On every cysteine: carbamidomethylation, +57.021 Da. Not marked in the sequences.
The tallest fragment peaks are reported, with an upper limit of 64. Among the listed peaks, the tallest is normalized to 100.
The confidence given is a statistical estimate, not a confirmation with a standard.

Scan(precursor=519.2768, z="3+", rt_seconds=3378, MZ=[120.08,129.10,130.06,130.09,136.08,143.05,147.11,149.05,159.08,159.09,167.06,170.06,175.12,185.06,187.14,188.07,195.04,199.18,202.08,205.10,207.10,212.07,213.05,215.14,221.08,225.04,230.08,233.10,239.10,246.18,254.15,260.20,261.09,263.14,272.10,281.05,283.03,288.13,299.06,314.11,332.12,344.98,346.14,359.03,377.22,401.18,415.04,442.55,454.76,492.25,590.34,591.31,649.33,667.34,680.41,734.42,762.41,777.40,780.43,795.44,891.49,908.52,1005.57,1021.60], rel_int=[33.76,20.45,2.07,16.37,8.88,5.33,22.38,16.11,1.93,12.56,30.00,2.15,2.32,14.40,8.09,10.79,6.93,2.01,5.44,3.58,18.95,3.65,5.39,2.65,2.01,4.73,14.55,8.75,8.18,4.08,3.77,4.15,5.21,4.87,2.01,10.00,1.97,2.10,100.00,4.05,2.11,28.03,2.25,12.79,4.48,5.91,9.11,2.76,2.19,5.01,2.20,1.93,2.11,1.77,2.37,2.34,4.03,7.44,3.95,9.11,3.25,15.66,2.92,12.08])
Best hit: DNFGTLIDRTYLK (0.99)
Mods: none
Chemical formula: C70H110N18O22
Matched intensity: 31%
Bonds covered: 8 of 12
Protein: Efflux RND transporter periplasmic adaptor subunit (FUT82_12195, A0A0B7GRZ7)
Position in protein: 172-184
Observed mass: 1554.809 Da
Residues the ladder does not order: D1-N2, G4-T5, R9-Y11
Fragment annotation: imm F = 120.08, y1+ = 147.11, y1-H2O+ = 129.10, y1-NH3+ = 130.09, y7+ = 908.52, b2+ = 230.08, y8+ = 1021.60, y6+ = 795.44, imm Y = 136.08, a2+ = 202.08, b2-NH3+ = 213.05, y2+ = 260.20, b2-H2O+ = 212.07, y7-NH3+ = 891.49, y5+ = 680.41, y10++ = 590.34, y7++ = 454.76

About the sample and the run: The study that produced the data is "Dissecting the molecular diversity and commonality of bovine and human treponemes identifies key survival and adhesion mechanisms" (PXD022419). Sample details: material: cell pellet. Protease: trypsin. Data acquired on Q Exactive.